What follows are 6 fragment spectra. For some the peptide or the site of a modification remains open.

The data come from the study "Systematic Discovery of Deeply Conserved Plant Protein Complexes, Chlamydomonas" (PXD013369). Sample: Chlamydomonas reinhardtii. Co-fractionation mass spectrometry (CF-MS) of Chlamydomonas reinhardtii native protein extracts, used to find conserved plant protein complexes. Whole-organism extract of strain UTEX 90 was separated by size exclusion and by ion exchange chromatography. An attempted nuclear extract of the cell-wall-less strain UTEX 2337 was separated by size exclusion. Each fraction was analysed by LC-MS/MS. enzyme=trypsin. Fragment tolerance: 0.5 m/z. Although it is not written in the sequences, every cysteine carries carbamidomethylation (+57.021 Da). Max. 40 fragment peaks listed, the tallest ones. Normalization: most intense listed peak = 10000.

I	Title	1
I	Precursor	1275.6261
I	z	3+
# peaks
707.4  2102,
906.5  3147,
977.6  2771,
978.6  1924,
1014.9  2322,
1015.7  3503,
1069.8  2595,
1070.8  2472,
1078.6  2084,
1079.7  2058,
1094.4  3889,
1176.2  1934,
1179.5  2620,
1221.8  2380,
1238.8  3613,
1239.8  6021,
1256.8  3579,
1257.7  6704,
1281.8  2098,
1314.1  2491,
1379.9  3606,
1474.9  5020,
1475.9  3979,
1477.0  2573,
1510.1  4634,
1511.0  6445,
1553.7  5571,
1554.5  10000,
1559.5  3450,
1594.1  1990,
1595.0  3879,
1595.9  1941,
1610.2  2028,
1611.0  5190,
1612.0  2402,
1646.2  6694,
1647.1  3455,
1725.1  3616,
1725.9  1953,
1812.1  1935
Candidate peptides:
- FVQSAAISPLFDHVVMGGGQDASQVTTTAAQAGGFEAR with an M+3 precursor (prob. 50%)
- FVQSAAISPLFDHVVMGGGQ(+0.98)DASQVTTTAAQAGGFEAR with an M+2 precursor (prob. 20%)
- FVQSAAISPLFDHVVMGGGQDASQ(+0.98)VTTTAAQAGGFEAR with an M+2 precursor (prob. 15%)
The 1 Da shift has two readings: isotope or deamidation.
Protein: Eukaryotic translation initiation factor 3 subunit I (CHLRE_03g194400v5, A8IWL4)
Protein positions: 231-268
Ions assigned under the best match: {"y(7)": 707.4, "y(9)": 906.5, "y(10)": 977.6, "y(11)": 1078.6, "y(12)": 1179.5, "y(14)": 1379.9, "y(16)": 1595.0, "y(30)²⁺": 1510.1, "y(31)²⁺": 1553.7, "y(32)²⁺": 1610.2, "b(10)": 1014.9, "b(32)²⁺": 1594.1, "y(10) M+1": 978.6, "y(16) M+1": 1595.9}

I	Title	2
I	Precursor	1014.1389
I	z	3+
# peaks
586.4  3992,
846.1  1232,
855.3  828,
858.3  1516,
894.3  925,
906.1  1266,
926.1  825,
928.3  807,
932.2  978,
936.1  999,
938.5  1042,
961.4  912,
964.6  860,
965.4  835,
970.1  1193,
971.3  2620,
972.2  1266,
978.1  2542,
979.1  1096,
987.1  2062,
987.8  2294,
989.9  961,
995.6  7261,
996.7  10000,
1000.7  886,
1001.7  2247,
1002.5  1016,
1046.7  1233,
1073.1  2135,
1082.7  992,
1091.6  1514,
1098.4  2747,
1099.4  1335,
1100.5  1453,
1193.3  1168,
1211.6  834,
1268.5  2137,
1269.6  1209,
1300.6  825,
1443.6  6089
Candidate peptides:
- QIEEQMVLEAELQETGLDQEEEGTYK with an M+1 precursor (prob. 90%)
Bond coverage: 8 of 25
Ions assigned: {"y(7)": 855.3, "y(9)": 1098.4, "y(10)": 1211.6, "y(11)": 1268.5, "y(19)²⁺": 1091.6, "b(7)": 858.3, "b(9)": 1100.5, "b(10)²⁺": 586.4, "b(11)": 1300.6, "y(17)-H2O²⁺": 961.4, "b(16)-H2O²⁺": 906.1, "y(9) M+1": 1099.4, "y(11) M+1": 1269.6}

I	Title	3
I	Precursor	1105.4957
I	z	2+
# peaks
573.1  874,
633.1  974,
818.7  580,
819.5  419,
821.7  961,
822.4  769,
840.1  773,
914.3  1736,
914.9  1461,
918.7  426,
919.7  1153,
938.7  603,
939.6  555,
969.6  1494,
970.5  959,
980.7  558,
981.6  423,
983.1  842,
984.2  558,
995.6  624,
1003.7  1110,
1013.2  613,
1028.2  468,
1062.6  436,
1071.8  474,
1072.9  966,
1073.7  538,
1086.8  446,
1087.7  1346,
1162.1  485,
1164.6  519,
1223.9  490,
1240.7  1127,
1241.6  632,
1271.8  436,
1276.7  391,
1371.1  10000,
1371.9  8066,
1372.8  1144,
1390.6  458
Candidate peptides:
- ATVSGDHWDHGLNGENWEGK with an M+1 precursor (prob. 45%)
- anything else (prob. 55%)
Ions assigned: {"y(11)": 1240.7, "y(14)²⁺": 840.1, "b(9)": 969.6, "b(12)": 1276.7, "b(13)": 1390.6, "b(18)²⁺": 1003.7, "b(9) M+1": 970.5, "y(11) M+1": 1241.6}

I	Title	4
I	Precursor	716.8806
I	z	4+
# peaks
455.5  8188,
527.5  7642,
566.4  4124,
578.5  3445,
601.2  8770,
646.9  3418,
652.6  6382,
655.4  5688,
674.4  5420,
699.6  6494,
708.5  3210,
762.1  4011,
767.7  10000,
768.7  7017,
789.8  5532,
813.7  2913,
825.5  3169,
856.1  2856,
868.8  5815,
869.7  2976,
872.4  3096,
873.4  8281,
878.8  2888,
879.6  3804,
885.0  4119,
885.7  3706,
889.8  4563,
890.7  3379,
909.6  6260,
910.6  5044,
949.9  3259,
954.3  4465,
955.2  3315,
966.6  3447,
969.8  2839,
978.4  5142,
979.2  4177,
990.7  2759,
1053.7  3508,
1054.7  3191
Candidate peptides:
- VIGGVVITMQRPAGSGPNYGPFVEYVR with an M+1 precursor (prob. 55%)
- anything else (prob. 45%)
Ions assigned: {"y(4)": 566.4, "y(7)": 909.6, "y(8)": 966.6, "y(22)³⁺": 813.7, "b(19)²⁺": 949.9, "b(20)²⁺": 978.4, "y(25)-H2O³⁺ or y(25)-NH3³⁺": 878.8}

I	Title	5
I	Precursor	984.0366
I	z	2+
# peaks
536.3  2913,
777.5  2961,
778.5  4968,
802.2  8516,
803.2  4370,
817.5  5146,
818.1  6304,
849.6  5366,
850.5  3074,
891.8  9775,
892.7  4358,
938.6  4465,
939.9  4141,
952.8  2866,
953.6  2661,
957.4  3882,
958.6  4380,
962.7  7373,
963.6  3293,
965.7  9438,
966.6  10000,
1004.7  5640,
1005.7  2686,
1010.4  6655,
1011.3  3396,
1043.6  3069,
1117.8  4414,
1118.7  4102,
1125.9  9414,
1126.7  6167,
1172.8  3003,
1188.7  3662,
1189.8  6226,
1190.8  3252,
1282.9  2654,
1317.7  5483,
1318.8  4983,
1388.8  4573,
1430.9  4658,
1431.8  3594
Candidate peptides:
- ALHDVLQNIIATTSAEAAK with an M+1 precursor (prob. 90%)
Bond coverage: 6 of 18
Protein: Clathrin adaptor alpha/beta/gamma-adaptin appendage Ig-like subdomain domain-containing protein (CHLRE_12g488850v5, A0A2K3D282)
Protein positions: 281-299
Ions assigned: {"y(8)": 778.5, "y(9)": 849.6, "y(10)": 962.7, "y(12)": 1189.8, "y(13)": 1317.7, "y(14)": 1430.9, "b(5)": 536.3, "b(7)": 777.5, "b(9)": 1004.7, "b(10)": 1117.8, "b(11)": 1188.7, "y(17)²⁺ or b(8)": 891.8, "y(9) M+1": 850.5, "y(10) M+1": 963.6, "b(9) M+1": 1005.7, "y(12) M+1": 1190.8, "y(13) M+1": 1318.8, "y(14) M+1": 1431.8}

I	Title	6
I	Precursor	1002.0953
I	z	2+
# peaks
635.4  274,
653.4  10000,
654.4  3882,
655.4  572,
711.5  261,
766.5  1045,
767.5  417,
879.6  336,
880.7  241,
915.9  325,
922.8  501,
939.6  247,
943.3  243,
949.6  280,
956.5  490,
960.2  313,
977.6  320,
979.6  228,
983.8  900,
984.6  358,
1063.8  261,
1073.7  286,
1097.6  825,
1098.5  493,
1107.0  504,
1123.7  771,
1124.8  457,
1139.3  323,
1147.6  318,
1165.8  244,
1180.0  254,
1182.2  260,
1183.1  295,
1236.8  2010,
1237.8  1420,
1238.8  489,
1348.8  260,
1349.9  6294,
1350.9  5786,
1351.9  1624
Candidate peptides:
- AAAAALAASGLAALLLPPGGAVR with an M+1 precursor (prob. 60%)
- anything else (prob. 40%)
Ions assigned: {"y(7)": 653.4, "y(8)": 766.5, "y(9)": 879.6, "y(11)": 1063.8, "b(12)": 939.6, "b(14)": 1123.7, "b(15)": 1236.8, "b(16)": 1349.9, "y(7)-H2O": 635.4, "y(7) M+1": 654.4, "y(9) M+1": 880.7, "b(14) M+1": 1124.8, "b(15) M+1": 1237.8, "b(16) M+1": 1350.9}